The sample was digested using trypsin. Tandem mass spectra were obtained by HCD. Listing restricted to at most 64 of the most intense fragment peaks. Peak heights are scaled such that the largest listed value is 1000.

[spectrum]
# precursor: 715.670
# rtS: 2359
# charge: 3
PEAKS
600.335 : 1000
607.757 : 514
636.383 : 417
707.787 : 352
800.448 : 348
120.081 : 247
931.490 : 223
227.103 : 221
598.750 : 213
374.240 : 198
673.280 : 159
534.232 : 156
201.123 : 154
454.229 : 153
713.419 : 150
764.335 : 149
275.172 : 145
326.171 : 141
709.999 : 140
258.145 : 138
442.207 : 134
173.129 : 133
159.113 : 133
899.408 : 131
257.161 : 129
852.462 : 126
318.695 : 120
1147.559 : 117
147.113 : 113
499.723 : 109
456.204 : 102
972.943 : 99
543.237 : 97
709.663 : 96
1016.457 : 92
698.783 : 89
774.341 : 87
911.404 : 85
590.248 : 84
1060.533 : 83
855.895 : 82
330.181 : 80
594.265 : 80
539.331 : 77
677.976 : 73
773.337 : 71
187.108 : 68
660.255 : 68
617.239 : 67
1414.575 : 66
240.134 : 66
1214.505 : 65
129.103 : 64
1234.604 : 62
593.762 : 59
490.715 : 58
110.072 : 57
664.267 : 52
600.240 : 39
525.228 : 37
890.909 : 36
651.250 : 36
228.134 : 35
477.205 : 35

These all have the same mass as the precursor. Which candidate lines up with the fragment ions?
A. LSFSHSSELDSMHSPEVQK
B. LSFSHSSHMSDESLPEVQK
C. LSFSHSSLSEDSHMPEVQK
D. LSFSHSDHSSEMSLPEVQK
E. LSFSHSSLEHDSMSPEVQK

Final answer: D, LSFSHSDHSSEMSLPEVQK.

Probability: 99%
Peak assignments: H immonium 110.072; F immonium 120.081; y1-H2O 129.103; y1 147.113; a2 173.129; b2 201.123; internal PE 227.103; internal VQ 228.134; y2-H2O 257.161; y2-NH3 258.145; y2 275.172; internal PEV 326.171; b3-H2O 330.181; y3 374.240; internal PEVQ 454.229; b8²⁺ 456.204; b9-H2O²⁺ 490.715; b9²⁺ 499.723; b10-H2O²⁺ 534.232; b10²⁺ 543.237; b11-H2O²⁺ 598.750; y5 600.335; b11²⁺ 607.757; b12-H2O²⁺ 664.267; b12²⁺ 673.280; y18³⁺ 677.976; b13-H2O²⁺ 707.787; precursor-H2O³⁺ 709.663; precursor-NH3³⁺ 709.999; y6 713.419; b14-H2O²⁺ 764.335; b14²⁺ 773.337; b7 774.341; y7 800.448; y15²⁺ 855.895; y16²⁺ 899.408; b8 911.404; y8 931.490; y17²⁺ 972.943; y18²⁺ 1016.457; y9 1060.533; y10 1147.559; b11 1214.505; y11 1234.604; b13-H2O 1414.575